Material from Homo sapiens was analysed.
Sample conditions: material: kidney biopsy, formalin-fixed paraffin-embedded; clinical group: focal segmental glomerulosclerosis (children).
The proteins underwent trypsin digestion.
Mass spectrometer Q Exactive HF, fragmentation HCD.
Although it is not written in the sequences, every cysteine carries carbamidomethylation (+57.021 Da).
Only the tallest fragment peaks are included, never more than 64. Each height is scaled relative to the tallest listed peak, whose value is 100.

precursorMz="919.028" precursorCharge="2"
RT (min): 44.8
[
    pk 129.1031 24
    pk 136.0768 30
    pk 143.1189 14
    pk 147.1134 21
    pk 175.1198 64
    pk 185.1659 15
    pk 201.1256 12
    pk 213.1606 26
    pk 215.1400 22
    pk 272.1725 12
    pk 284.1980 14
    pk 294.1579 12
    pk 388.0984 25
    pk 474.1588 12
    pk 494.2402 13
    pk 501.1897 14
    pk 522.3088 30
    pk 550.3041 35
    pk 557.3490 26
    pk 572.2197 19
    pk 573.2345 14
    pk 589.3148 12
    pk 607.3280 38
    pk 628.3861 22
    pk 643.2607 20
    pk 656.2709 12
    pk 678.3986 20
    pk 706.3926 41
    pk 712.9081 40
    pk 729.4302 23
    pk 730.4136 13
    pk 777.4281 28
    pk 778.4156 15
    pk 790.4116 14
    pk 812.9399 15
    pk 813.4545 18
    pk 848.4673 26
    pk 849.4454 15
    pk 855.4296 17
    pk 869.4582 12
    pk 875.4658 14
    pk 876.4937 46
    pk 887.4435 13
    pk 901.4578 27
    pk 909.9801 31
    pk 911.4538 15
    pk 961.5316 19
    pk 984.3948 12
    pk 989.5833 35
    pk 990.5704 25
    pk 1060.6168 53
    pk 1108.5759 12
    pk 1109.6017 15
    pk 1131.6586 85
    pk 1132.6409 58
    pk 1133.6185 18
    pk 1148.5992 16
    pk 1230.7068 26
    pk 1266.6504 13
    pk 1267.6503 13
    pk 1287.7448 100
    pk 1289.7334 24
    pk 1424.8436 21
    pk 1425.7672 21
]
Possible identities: {"VLAEHGVAALFTAPTAIR": 0.99}
Modified residues: none
Chemical formula: C84H137N23O23
Monoisotopic mass: 1836.0258 Da
Matched intensity: 51%
Backbone bonds with an ion: 13 of 17
Source protein: Acyl-CoA synthetase short-chain family member 3, mitochondrial (ACSS3, Q9H6R3)
Organism: Homo sapiens
Measured neutral mass: 1836.041 Da
Order taken from the database: V1-L2, P14-I17
Peak assignments:
175.1198: y1
557.3490: y5
628.3861: y6
729.4302: y7
876.4937: y8
989.5833: y9
1060.6168: y10
1131.6586: y11
1287.7448: y13
712.9081: y14^2+
812.9399: y16^2+
213.1606: b2
284.1980: b3
550.3041: b5
607.3280: b6
706.3926: b7
777.4281: b8
848.4673: b9
522.3088: y10-NH3^2+
589.3148: b6-H2O
185.1659: a2
678.3986: a7
294.1579: HGV internal